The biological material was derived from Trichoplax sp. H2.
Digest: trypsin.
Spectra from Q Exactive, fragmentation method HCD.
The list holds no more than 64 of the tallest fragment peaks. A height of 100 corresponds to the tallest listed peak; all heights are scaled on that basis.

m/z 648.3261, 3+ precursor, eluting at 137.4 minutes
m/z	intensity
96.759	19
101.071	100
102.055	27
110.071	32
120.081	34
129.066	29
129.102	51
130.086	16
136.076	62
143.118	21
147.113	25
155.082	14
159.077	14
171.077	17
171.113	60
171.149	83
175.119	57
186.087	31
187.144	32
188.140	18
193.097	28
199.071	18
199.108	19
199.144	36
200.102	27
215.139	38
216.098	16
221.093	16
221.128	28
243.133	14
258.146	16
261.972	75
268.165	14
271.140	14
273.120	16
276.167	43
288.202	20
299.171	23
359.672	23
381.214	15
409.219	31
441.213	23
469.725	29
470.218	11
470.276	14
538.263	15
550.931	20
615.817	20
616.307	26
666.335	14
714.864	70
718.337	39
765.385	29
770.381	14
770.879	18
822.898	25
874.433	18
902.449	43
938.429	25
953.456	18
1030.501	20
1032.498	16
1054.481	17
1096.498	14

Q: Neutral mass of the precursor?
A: The m/z less the proton mass (1.00728), all multiplied by 3, is 1941.956 Da.

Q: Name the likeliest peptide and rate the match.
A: LGQSEPTSLQHNLEAYR
Reliability: 0.99

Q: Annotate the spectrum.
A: 101.071 [imm(Q)], 102.055 [imm(E)], 110.071 [imm(H)], 136.076 [imm(Y)], 143.118 [a2], 171.113 [b2], 175.119 [y1], 273.120 [int GQS], 299.171 [b3], 409.219 [y3], 538.263 [y4], 615.817 [y10++], 666.335 [y11++], 714.864 [y12++], 765.385 [y6], 770.381 [y13-H2O++], 770.879 [y13-NH3++], 822.898 [y14++], 902.449 [y7], 1030.501 [y8]

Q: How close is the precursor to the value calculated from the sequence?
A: The computed m/z is 648.3254; the error is therefore +1.0 ppm.

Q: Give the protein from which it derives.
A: Transketolase (TRIADDRAFT_37809, B3S0U4, Trichoplax adhaerens), residues 188 to 204.